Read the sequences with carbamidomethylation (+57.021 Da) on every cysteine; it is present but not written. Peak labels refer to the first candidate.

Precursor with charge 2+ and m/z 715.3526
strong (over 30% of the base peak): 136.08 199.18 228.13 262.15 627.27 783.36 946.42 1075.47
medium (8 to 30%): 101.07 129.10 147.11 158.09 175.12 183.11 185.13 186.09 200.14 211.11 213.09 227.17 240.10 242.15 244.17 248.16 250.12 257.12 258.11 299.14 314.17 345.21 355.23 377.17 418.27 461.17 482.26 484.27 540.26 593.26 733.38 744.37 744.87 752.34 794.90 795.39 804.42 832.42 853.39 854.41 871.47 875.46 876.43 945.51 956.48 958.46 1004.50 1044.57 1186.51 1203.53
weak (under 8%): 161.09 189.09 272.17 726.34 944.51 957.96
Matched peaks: 101.07: imm. Q | 136.08: imm. Y | 158.09: y1-NH3+ | 175.12: y1+ | 199.18: a2+ | 227.17: b2+ | 240.10: internal QE-H2O | 242.15: internal LQ | 258.11: internal QE | 262.15: y2+ | 355.23: b3+ | 377.17: y3+ | 484.27: b4+ | 593.26: y10-H2O++ | 627.27: y5+ | 726.34: y6+ | 783.36: y7+ | 946.42: y8+ | 1075.47: y9+ | 1186.51: y10-NH3+ | 1203.53: y10+
Top hit: ILQEYGVSYN[+0.9840]SR
Estimated confidence: almost certain
Lower-ranked matches: n/a
PTMs: deamidation on N10; Elemental formula: C63H96N16O22; Bonds covered: 9 of 11; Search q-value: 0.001; Protein: Glutaredoxin domain-containing protein (Mp_3g11750, A0AAF6AZT5); Organism: Marchantia polymorpha; Neutral mass: 1428.691 Da; Order not fixed by the main ion series: S8-Y9

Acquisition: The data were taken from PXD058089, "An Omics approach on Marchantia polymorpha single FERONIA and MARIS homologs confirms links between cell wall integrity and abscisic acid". The sample was prepared from Marchantia polymorpha. Conditions of this sample: run type: fraction series; material: thallus with rhizoids; pooled conditions: Tak-1, Tak-2, Mpfer-1, Mpmri-1; extract: strong cation exchange fractionation; fraction: SCX fraction 5. The peptides come from proteins digested with trypsin. The mass spectrometer used was Q Exactive Plus, with HCD as the fragmentation method.